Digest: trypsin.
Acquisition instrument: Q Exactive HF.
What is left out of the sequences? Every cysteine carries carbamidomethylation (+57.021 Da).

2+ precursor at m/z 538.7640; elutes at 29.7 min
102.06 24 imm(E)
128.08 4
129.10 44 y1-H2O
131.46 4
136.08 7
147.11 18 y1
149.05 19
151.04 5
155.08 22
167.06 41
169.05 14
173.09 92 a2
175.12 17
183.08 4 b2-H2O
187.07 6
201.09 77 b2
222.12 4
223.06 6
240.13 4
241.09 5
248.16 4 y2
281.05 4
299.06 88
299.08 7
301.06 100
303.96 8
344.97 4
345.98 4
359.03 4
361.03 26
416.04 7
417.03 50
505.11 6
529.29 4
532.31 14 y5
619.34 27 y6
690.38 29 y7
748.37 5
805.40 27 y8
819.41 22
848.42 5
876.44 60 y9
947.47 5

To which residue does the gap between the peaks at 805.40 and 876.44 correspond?
The gap amounts to 71.04; the matching residue is alanine (A) at residue mass 71.04.

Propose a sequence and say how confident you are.
1) AEADASGNLTK (confidence 99%)

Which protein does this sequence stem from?
A-kinase anchor protein 12 (Akap12, Q9WTQ5), residues 1633 to 1643.

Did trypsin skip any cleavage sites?
Missed cleavages: none.

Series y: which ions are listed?
y1, y2, y5, y6, y7, y8 and y9.